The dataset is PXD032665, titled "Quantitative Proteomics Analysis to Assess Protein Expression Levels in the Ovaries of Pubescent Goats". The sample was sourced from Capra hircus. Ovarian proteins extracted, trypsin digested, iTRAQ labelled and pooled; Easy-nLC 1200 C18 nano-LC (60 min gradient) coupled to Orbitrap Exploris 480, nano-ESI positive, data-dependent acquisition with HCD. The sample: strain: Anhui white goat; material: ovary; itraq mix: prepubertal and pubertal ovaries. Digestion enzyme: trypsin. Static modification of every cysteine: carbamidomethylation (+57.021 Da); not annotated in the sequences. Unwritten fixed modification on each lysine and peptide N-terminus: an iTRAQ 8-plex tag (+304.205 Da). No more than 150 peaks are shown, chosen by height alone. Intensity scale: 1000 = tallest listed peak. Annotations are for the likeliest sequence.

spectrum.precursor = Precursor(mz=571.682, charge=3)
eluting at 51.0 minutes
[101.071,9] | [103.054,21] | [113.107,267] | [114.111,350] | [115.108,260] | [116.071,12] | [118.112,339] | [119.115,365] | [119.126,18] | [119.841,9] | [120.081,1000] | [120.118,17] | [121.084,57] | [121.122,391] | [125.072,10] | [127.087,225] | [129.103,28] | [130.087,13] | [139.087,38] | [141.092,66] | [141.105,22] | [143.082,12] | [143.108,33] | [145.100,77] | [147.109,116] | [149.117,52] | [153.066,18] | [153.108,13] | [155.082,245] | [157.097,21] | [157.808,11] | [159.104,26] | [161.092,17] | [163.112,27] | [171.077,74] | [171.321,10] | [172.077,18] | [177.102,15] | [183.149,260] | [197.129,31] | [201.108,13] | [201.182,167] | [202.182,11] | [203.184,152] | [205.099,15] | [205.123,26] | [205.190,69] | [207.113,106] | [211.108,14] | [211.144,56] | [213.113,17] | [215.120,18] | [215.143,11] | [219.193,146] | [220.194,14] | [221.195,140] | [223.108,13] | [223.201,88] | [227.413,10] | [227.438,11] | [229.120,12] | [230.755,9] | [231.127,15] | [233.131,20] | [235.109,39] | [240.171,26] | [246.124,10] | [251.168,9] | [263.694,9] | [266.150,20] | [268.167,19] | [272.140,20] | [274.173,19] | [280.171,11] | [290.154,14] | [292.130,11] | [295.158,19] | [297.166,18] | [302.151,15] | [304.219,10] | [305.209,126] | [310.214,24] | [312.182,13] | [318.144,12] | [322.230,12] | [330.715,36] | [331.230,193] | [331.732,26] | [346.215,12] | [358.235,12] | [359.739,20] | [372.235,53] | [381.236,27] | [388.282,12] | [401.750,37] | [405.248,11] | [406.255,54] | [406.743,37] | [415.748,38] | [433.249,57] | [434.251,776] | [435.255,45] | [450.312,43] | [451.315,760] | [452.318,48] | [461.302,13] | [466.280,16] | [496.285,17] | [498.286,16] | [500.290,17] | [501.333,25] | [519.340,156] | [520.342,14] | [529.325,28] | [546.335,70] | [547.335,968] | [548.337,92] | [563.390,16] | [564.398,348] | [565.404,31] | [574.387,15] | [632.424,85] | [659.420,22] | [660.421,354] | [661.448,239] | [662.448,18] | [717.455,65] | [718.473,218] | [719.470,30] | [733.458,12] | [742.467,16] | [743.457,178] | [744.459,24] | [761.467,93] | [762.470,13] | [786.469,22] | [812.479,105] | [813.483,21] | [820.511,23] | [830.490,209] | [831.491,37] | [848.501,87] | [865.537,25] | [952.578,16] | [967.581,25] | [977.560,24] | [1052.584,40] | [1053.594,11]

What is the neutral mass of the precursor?
It comes to 1712.024 Da, via (m/z − 1.00728) × 3.

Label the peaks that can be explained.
[(451.32, "y1"), (564.40, "y2"), (661.45, "y3"), (331.23, "y3^2+"), (718.47, "y4"), (359.74, "y4^2+"), (865.54, "y5"), (952.58, "y6"), (434.25, "b1"), (547.34, "b2"), (660.42, "b3"), (761.47, "b4"), (848.50, "b5"), (1052.58, "b7"), (529.33, "b2-H2O"), (743.46, "b4-H2O"), (830.49, "b5-H2O"), (977.56, "b6-H2O"), (406.26, "a1"), (519.34, "a2"), (632.42, "a3"), (127.09, "internal-GP-CO"), (155.08, "internal-GP"), (183.15, "internal-PL-CO"), (211.14, "internal-PL"), (292.13, "internal-SFG"), (302.15, "internal-FGP"), (305.21, "tag ion"), (113.11, "reporter ion"), (114.11, "reporter ion"), (115.11, "reporter ion"), (118.11, "reporter ion"), (119.12, "reporter ion"), (120.12, "reporter ion"), (121.12, "reporter ion"), (331.73, "y3^2+ iso1"), (435.26, "b1 iso1"), (452.32, "y1 iso1"), (520.34, "a2 iso1"), (548.34, "b2 iso1"), (565.40, "y2 iso1"), (662.45, "y3 iso1"), (719.47, "y4 iso1"), (744.46, "b4-H2O iso1"), (762.47, "b4 iso1"), (831.49, "b5-H2O iso1"), (1053.59, "b7 iso1")]

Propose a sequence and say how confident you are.
ELLTSFGPLK
Probability: 0.99
Not ruled out: nothing close